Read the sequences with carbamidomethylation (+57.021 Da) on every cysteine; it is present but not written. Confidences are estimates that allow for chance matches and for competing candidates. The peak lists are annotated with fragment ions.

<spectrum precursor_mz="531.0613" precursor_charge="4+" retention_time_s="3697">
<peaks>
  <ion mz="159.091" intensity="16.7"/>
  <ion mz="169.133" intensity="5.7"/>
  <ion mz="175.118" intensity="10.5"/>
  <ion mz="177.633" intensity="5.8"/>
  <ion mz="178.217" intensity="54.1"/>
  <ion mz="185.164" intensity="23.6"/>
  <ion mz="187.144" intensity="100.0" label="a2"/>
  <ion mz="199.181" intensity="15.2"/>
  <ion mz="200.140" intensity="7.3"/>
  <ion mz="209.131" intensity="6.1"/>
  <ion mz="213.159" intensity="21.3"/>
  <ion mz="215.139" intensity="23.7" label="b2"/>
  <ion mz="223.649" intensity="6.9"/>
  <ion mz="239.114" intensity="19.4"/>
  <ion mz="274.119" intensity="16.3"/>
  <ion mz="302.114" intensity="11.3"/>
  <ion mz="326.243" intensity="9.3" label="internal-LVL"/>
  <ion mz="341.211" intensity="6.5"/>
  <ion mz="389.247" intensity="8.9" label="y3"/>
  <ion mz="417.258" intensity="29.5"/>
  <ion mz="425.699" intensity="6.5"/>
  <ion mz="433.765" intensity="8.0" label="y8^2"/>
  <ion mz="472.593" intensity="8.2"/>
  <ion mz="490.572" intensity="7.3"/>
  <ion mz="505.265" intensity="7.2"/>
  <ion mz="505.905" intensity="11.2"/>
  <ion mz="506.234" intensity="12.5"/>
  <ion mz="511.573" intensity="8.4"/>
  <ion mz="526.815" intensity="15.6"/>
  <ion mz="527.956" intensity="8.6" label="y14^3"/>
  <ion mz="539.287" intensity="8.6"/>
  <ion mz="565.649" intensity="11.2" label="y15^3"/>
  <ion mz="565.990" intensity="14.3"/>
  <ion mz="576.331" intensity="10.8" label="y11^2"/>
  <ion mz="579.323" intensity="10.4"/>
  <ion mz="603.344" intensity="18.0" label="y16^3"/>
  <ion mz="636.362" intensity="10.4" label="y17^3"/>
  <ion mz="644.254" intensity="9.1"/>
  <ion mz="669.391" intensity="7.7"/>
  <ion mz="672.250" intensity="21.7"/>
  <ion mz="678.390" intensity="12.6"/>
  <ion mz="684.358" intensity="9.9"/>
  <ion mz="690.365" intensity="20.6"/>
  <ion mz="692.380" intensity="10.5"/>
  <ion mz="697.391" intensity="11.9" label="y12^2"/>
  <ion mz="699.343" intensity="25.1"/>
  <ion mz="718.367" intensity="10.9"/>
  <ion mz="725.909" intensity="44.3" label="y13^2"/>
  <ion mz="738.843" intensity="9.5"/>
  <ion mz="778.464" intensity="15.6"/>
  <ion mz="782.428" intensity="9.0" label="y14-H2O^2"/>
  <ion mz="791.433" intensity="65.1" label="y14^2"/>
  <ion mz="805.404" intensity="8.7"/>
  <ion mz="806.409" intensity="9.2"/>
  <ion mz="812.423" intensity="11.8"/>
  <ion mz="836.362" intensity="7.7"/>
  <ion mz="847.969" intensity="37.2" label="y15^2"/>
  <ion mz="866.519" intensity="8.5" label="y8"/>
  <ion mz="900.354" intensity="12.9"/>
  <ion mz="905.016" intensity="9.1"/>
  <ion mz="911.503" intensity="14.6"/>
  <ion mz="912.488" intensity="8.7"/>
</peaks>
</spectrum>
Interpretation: TLVLLMGK[+114.0429]EGVHGGLINKK
Confidence in the match: 0.99
PTMs: a diglycine remnant of ubiquitin on K8 | Formula: C94H165N27O26S | Monoisotopic mass: 2120.2140 Da | Cleavages seen: 9 of 18 | Protein's organism: Homo sapiens | Neutral mass: 2120.216 Da

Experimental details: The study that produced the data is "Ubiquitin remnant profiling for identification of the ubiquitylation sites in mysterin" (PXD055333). The sample is from Homo sapiens. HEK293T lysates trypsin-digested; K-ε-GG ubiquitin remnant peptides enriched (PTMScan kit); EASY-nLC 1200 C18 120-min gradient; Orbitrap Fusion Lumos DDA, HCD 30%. Recorded for this sample: strain: HEK293T; material: cells; genotype: mysterin wild type overexpression; extract: K-ε-GG ubiquitin remnant peptide enrichment. The enzyme used for digestion was trypsin. Acquisition details: instrument Orbitrap Fusion Lumos, fragmentation HCD.